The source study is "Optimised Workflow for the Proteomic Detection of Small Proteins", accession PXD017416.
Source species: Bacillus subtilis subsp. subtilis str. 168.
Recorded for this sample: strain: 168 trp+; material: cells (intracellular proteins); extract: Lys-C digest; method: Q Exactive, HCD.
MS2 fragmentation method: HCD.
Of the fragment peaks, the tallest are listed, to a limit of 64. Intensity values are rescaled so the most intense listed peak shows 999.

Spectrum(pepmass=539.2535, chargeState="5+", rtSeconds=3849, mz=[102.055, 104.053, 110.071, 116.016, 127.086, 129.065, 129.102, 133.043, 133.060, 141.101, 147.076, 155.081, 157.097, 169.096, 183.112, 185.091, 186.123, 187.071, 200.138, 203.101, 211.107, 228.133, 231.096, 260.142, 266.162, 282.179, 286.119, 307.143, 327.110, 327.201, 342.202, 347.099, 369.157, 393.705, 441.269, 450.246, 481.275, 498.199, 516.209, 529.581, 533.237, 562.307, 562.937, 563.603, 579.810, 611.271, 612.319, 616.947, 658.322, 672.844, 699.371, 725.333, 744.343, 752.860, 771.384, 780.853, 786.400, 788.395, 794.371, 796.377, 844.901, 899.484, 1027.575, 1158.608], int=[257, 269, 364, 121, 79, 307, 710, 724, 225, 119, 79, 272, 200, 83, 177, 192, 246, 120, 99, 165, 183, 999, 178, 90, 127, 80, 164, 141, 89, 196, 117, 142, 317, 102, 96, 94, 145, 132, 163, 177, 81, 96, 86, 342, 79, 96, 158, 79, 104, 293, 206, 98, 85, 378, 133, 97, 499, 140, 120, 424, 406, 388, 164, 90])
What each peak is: y2 at 307.143 | y4 at 562.307 | y5 at 699.371 | y6 at 786.400 | y6²⁺ at 393.705 | y7 at 899.484 | y7²⁺ at 450.246 | y8 at 1027.575 | y9 at 1158.608 | y9²⁺ at 579.810 | y11²⁺ at 672.844 | y12²⁺ at 752.860 | y13²⁺ at 796.377 | y14²⁺ at 844.901 | y14³⁺ at 563.603 | y15³⁺ at 616.947 | b2 at 228.133 | b3 at 327.201 | b5 at 481.275 | b6 at 612.319 | y1-H2O at 129.102 | y12-NH3²⁺ at 744.343 | b2-NH3 at 211.107 | a2 at 200.138 | internal PG-CO at 127.086 | internal PG at 155.081 | internal PS-CO at 157.097 | internal PS at 185.091 | internal GE at 187.071 | internal TE-CO at 203.101 | internal TE at 231.096 | internal MK at 260.142 | internal PGM at 286.119 | internal C(+57.02)GE at 347.099 | internal PGMTE at 516.209 | imm(E) at 102.055 | imm(M) at 104.053 | imm(H) at 110.071 | imm(C(cam)) at 133.043
Putative peptide: LNVPGMTEC(+57.02)PSC(+57.02)GEMKLSHRVC(+57.02)K via the M+2 peak (confidence 99%)
PTMs: carbamidomethylation on C9, carbamidomethylation on C12 and carbamidomethylation on C22
Formula: C109H184N34O35S5
Protein: Large ribosomal subunit protein bL32 (rpmF, O34687)
Observed mass: 2691.231 Da (M+2 peak)
Residues the ladder does not order: L1-N2, P4-G5, T7-E8, G13-E14, R20-V21, C22-K23